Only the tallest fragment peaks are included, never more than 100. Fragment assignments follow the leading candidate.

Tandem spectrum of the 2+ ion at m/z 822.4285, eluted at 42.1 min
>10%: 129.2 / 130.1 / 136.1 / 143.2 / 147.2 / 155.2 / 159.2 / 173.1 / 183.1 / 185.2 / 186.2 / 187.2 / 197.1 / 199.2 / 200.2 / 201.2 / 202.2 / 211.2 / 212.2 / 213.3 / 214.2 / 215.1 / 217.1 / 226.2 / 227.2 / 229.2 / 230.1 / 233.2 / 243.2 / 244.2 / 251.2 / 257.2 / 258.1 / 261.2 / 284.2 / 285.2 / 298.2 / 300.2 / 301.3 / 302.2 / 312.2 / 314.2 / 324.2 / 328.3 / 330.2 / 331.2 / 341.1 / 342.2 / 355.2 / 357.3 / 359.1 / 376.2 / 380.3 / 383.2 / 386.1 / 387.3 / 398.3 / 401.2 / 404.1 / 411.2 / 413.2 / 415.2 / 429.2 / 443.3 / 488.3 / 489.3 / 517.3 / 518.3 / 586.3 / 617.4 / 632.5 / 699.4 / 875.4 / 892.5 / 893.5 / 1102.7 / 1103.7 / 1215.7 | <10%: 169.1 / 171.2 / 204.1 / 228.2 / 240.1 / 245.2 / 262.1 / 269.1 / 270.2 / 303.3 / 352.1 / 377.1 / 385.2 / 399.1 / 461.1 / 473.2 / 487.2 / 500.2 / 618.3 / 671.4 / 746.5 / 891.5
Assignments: 130.1 -> y1-NH3, 136.1 -> immonium Y, 147.2 -> y1, 173.1 -> a2, 183.1 -> b2-H2O, 201.2 -> b2, 312.2 -> b3-H2O, 330.2 -> b3, 401.2 -> a4, 404.1 -> y3, 411.2 -> b4-H2O, 429.2 -> b4, 517.3 -> y4, 518.3 -> y4+i, 632.5 -> y5, 875.4 -> y7-NH3, 892.5 -> y7, 893.5 -> y7+i, 1102.7 -> y9, 1103.7 -> y9+i, 1215.7 -> y10
Likeliest peptide: EAEVLPLPYDLQEK 99%
PTMs: none; Theoretical neutral mass: 1642.8454 Da; Precursor mass error: -1.8 ppm; Bonds covered: 9 of 13; From protein: Golgi integral membrane protein 4 isoform X1 (LOC100578253, A0A7M7GUX0); Protein positions: 320-333; Taxon: Apis mellifera

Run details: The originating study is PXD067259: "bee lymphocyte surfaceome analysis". Sample from Apis mellifera. Conditions of this sample: material: hemocytes; extract: cell-surface tryptic shaving peptides. Protease: trypsin. Fragmentation was carried out by HCD, with Orbitrap Exploris 240 as the instrument. Fragment tolerance: 0.5 m/z.